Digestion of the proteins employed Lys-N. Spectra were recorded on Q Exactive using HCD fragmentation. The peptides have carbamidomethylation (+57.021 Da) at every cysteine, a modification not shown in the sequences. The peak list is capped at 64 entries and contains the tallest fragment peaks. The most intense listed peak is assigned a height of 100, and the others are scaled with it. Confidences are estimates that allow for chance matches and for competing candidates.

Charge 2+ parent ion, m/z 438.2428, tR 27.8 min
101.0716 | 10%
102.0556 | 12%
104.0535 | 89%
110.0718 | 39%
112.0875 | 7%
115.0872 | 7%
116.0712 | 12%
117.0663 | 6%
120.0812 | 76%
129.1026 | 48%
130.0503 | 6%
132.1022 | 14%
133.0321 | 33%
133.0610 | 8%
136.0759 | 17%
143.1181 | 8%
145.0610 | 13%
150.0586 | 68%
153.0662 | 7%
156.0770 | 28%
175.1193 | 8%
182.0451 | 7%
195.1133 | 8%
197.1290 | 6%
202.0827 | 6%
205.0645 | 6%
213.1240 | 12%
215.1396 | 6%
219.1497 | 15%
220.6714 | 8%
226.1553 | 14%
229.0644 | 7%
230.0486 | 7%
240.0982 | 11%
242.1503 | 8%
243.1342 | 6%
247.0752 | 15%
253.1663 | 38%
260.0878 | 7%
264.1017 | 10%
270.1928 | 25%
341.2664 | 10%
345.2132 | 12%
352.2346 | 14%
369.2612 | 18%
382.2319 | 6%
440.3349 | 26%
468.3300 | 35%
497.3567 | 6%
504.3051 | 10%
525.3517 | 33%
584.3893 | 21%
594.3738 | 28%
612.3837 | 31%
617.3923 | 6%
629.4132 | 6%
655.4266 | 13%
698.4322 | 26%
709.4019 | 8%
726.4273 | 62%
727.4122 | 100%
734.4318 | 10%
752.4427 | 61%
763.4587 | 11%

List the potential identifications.
1) LRVVGSNM (firm)

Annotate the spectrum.
104.0535: immonium M
150.0586: y1+
726.4273: b7+
253.1663: b2-NH3+
468.3300: b4+
525.3517: b5+
612.3837: b6+
594.3738: b6-H2O+
440.3349: a4+
698.4322: a7+
270.1928: b2+
584.3893: a6+
369.2612: b3+
247.0752: y2-NH3+
352.2346: b3-NH3+
226.1553: b4-NH3++
341.2664: a3+
264.1017: y2+
709.4019: b7-NH3+
112.0875: immonium R-NH3
497.3567: a5+

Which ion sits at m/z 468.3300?
For m/z 468.3300, the assignment is b4+: the first 4 residues (LRVV), charge 1+.

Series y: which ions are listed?
y1 and y2.

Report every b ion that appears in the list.
b2, b3, b4, b5, b6 and b7.